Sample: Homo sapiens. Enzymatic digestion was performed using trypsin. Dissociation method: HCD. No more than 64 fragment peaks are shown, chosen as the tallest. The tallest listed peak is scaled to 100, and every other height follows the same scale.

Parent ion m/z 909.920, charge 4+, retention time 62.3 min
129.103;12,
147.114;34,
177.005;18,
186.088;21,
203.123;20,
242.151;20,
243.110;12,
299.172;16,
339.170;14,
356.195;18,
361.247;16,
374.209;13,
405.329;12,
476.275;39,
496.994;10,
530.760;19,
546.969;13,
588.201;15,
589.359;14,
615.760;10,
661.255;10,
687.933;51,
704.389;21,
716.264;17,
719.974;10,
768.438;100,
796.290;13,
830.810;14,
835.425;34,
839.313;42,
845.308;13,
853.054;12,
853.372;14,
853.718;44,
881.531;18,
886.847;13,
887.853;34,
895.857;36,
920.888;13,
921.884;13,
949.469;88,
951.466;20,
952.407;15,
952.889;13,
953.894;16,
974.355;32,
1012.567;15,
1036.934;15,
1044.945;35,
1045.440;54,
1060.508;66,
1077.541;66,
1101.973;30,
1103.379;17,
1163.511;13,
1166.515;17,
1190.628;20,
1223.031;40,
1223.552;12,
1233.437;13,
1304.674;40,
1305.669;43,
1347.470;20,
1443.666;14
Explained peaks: 147.114 = y1+ +K, 361.247 = y3+ +TI, 476.275 = y4+ +D, 589.359 = y5+ +L, 704.389 = y6+ +D, 835.425 = y7+ +M, 949.469 = y8+ +N, 1077.541 = y9+ +Q, 1190.628 = y10+ +L, 1304.674 = y11+ +N, 953.894 = b16++, 129.103 = y1-H2O+, 1060.508 = y9-NH3+, 530.760 = y9-NH3++, 203.123 = a2+, 299.172 = int LGQ, 356.195 = int IQN, 1305.669 = y11+ 13C
Best candidate: MVDEDQ[Deamidated]EEEEDKDSILGQIQNLQNMDLDTIK (about even, 40%); alternatively MVDEDQEEEEDKDSILGQ[Deamidated]IQNLQNMDLDTIK (less likely, 20%); alternatively MVDEDQEEEEDKDSILGQIQNLQNMDLDTIK selected as M+1 (less likely, 15%); alternatively MVDEDQEEEEDKDSILGQIQ[Deamidated]NLQNMDLDTIK (less likely, 10%); alternatively something unlisted (less likely, 15%)
Protein match: Complexin-4 (CPLX4, Q7Z7G2)
Protein positions: 109-139
Taxon: Homo sapiens
Neutral mass: 3635.651 Da